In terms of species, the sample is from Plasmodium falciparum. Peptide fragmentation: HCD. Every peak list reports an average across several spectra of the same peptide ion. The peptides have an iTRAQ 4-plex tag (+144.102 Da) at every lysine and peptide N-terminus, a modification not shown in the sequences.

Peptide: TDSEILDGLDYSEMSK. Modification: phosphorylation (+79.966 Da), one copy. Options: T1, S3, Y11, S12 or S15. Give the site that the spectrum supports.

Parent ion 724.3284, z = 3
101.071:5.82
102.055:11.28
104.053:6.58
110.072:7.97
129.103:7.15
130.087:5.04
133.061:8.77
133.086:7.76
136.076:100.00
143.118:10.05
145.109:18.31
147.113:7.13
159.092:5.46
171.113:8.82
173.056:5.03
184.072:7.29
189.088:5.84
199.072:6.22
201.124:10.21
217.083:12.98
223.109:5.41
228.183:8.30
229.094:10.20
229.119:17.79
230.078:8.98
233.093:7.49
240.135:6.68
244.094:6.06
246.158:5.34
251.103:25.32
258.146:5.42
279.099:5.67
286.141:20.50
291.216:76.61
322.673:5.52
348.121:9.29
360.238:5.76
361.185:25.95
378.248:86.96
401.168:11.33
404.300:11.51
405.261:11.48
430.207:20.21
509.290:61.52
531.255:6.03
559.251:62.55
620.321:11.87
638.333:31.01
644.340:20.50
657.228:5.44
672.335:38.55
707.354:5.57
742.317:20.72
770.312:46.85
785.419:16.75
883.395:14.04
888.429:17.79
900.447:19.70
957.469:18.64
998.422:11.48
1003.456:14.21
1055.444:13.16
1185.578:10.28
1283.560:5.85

S3 is the modified position, so the peptide reads TDS[Phospho]EILDGLDYSEMSK. S3, not T1, is consistent with b1 at 246.158 and b2 at 361.185. It is S3, and not Y11, that fits b5 at 770.312, y6 at 888.429 and y7 at 1003.456. The assignment to S3 agrees with b5 at 770.312, y6 at 888.429 and y7 at 1003.456, while the assignment to S12 does not.

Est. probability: 99%
Annotation: 291.22 y1, 378.25 y2, 509.29 y3, 638.33 y4, 888.43 y6, 1003.46 y7, 246.16 b1, 361.19 b2, 657.23 b4, 770.31 b5, 883.40 b6, 998.42 b7, 1055.44 b8, 1283.56 b10, 360.24 y2-H2O, 620.32 y4-H2O, 707.35 y5-H2O, 430.21 b3-H3PO4, 559.25 b4-H3PO4, 672.34 b5-H3PO4, 785.42 b6-H3PO4, 900.45 b7-H3PO4, 957.47 b8-H3PO4, 1185.58 b10-H3PO4, 742.32 a5, 143.12 internal GL-CO, 171.11 internal GL, 173.06 internal DG, 189.09 internal SE-CO, 199.07 internal SE-H2O, 201.12 internal LD-CO, 217.08 internal SE, 223.11 internal YS-CO, 229.12 internal LD, 233.09 internal YS-H2O, 251.10 internal YS, 279.10 internal DY, 286.14 internal LDG, 348.12 internal SEM, 401.17 internal DGLD, 102.06 imm. E, 104.05 imm. M, 136.08 imm. Y, 145.11 intact tag